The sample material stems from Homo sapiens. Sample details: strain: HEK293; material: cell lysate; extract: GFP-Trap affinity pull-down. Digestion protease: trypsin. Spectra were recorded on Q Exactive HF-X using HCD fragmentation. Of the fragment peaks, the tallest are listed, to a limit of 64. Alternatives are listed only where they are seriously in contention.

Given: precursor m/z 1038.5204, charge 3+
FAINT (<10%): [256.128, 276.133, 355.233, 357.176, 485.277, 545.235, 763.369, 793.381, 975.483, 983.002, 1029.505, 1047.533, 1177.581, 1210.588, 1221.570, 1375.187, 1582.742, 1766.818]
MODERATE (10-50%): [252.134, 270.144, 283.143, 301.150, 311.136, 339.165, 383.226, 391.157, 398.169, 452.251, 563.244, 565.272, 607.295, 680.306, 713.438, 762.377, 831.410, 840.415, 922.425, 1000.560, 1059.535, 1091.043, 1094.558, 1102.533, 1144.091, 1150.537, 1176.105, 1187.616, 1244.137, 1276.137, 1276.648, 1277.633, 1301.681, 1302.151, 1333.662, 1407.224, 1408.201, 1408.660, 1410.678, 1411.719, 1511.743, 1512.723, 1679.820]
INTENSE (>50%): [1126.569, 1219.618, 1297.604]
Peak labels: 607.295 [y4]; 983.002 [y17 2+]; 1047.533 [y18 2+]; 1091.043 [y19 2+]; 1126.569 [y20 2+]; 1176.105 [y21 2+]; 1219.618 [y22 2+]; 1276.137 [y23 2+]; 1333.662 [y24 2+]; 1407.224 [y25 2+]; 301.150 [b3]; 563.244 [b5]; 763.369 [b7]; 1187.616 [y22-CH4SO 2+]; 1210.588 [y22-H2O 2+]; 283.143 [b3-H2O]; 545.235 [b5-H2O]; 355.233 [int AVLA]; 1276.648 [y23 2+ isotope]
Ranked matches:
#1 TAQFDISVASEIMAVLALTTSLEDM[Oxidation]RER	80%
#2 TAQFDISVASEIM[Oxidation]AVLALTTSLEDMRER	10%
Species: Homo sapiens